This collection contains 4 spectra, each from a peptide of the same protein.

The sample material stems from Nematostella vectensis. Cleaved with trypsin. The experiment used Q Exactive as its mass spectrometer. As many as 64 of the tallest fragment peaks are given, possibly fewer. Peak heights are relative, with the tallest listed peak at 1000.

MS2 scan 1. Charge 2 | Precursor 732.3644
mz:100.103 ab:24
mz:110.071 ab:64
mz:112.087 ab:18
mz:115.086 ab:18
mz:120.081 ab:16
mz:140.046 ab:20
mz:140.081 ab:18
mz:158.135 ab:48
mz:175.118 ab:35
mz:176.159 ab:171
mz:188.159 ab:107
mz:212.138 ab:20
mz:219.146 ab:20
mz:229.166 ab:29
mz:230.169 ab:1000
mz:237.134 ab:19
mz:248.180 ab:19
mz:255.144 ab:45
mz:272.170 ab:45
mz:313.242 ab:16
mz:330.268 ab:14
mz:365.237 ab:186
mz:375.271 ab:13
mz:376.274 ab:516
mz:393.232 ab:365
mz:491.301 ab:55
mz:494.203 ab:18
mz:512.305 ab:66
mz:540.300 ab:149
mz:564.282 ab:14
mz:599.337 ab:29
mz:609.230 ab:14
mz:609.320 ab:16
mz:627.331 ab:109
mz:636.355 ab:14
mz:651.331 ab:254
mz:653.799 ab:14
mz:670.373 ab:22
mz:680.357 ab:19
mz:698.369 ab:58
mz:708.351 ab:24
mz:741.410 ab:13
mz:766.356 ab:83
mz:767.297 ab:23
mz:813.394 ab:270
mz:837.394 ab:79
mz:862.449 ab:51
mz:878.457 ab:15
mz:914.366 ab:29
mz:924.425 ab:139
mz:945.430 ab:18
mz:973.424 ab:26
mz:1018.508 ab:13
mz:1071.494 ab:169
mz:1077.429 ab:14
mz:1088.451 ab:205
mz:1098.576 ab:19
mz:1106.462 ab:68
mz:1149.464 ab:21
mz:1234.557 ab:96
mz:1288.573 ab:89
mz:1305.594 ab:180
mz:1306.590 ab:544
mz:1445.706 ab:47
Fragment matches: 376.274 is y1; 491.301 is y2; 651.331 is y3; 766.356 is y4; 837.394 is y5; 924.425 is y6; 1071.494 is y7; 393.232 is b1; 540.300 is b2; 627.331 is b3; 698.369 is b4; 813.394 is b5; 973.424 is b6; 1088.451 is b7; 609.320 is b3-H2O; 680.357 is b4-H2O; 365.237 is a1; 512.305 is a2; 599.337 is a3; 670.373 is a4; 945.430 is a6; 120.081 is imm F; 230.169 is tag ion
Possible identities:
#1 (+229.16)-YFSADC(+57.02)DK(+229.16) (confidence 99%)

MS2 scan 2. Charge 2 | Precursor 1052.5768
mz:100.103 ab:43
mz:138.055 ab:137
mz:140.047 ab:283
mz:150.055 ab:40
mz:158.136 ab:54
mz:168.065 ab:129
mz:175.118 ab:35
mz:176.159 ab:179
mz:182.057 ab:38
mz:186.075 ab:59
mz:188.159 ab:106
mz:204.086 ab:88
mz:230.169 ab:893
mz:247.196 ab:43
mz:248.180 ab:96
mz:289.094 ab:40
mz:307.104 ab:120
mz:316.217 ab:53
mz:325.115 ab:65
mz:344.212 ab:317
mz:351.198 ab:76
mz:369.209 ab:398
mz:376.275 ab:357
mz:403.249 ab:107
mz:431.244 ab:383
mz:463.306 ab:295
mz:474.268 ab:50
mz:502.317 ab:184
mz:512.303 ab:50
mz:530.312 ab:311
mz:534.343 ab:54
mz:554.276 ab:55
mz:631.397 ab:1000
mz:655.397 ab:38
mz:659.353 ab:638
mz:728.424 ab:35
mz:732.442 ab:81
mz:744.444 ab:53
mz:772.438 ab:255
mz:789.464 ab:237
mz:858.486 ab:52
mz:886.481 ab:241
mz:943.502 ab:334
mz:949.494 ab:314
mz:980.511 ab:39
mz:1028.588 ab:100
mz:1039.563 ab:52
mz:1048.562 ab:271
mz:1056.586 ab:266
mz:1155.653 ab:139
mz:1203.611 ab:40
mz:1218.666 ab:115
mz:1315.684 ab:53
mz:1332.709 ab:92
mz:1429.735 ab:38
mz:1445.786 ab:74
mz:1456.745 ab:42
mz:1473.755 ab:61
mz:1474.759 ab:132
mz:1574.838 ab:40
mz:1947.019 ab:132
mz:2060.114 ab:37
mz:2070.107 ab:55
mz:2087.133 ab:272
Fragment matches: 376.275 is y1; 463.306 is y2; 534.343 is y3; 631.397 is y4; 732.442 is y5; 789.464 is y6; 949.494 is y7; 1048.562 is y8; 1218.666 is y10; 1332.709 is y11; 1445.786 is y12; 1574.838 is y13; 344.212 is b1; 431.244 is b2; 530.312 is b3; 659.353 is b4; 772.438 is b5; 886.481 is b6; 943.502 is b7; 1056.586 is b8; 1155.653 is b9; 1315.684 is b10; 1473.755 is b12; 512.303 is b3-H2O; 1039.563 is b8-NH3; 316.217 is a1; 403.249 is a2; 502.317 is a3; 744.444 is a5; 858.486 is a6; 1028.588 is a8; 230.169 is tag ion
Possible identities:
#1 (+229.16)-NSVELNGIVC(+57.02)GTPASK(+229.16) (confidence 99%)

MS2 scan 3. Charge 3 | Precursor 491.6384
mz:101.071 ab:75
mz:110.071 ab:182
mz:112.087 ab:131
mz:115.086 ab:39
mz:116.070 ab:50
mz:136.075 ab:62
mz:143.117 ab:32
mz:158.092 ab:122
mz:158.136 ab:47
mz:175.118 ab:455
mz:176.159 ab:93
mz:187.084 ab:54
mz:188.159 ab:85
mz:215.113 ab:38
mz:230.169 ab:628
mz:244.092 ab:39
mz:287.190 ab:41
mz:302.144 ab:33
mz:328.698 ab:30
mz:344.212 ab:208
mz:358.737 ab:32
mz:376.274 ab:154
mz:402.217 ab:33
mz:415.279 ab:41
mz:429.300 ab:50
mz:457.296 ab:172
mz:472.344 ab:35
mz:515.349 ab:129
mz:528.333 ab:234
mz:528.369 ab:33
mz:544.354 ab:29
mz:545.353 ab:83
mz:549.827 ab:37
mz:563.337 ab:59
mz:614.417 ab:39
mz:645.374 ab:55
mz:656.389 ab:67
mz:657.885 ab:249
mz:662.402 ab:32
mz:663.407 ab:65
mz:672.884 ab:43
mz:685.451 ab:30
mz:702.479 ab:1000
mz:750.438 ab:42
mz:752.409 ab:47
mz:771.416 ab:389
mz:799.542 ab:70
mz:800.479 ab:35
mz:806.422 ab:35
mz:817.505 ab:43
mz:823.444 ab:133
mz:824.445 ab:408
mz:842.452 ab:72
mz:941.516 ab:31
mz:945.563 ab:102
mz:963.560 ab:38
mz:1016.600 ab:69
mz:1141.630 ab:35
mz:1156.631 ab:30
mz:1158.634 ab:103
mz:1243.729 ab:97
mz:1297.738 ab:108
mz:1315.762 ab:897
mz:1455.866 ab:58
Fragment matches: 175.118 is y1; 702.479 is y4; 817.505 is y5; 945.563 is y6; 1016.600 is y7; 344.212 is b1; 457.296 is b2; 528.333 is b3; 656.389 is b4; 771.416 is b5; 842.452 is b6; 941.516 is b7; 158.092 is y1-NH3; 515.349 is y2-NH3; 614.417 is y3-NH3; 685.451 is y4-NH3; 800.479 is y5-NH3; 824.445 is b6-H2O; 429.300 is a2; 244.092 is internal QD; 528.369 is internal AVK(+229.16); 101.071 is imm Q; 112.087 is imm R-NH3; 230.169 is tag ion
Possible identities:
#1 (+229.16)-NLAQDAVK(+229.16)R (confidence 99%)

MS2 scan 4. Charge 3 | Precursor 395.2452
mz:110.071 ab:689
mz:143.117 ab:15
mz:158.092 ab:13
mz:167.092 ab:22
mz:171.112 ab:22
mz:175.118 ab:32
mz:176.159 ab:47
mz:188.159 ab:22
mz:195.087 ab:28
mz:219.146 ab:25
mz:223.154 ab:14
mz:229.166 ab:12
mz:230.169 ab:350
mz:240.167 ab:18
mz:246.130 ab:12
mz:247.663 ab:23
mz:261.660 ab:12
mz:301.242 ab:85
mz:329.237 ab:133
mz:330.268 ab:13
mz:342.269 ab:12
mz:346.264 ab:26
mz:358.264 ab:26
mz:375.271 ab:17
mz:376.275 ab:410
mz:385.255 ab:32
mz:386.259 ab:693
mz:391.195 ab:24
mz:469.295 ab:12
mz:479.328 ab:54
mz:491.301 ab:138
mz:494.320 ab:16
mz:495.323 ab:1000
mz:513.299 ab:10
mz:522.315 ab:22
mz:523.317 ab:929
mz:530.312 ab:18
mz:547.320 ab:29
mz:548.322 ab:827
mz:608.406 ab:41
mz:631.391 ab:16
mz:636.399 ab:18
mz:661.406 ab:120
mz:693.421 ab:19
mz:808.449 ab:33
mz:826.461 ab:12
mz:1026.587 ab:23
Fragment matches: 376.275 is y1; 491.301 is y2; 548.322 is y3; 661.406 is y4; 329.237 is b1; 386.259 is b2; 523.317 is b3; 636.399 is b4; 693.421 is b5; 808.449 is b6; 530.312 is y3-H2O; 301.242 is a1; 358.264 is a2; 495.323 is a3; 608.406 is a4; 143.117 is internal IG-CO; 167.092 is internal GH-CO; 171.112 is internal IG; 195.087 is internal GH; 110.071 is imm H; 230.169 is tag ion
Possible identities:
#1 (+229.16)-VGHIGDK(+229.16) (confidence 99%)

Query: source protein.
Laminin subunit beta-1 (NEMVEDRAFT_v1g187372, A7S9X8).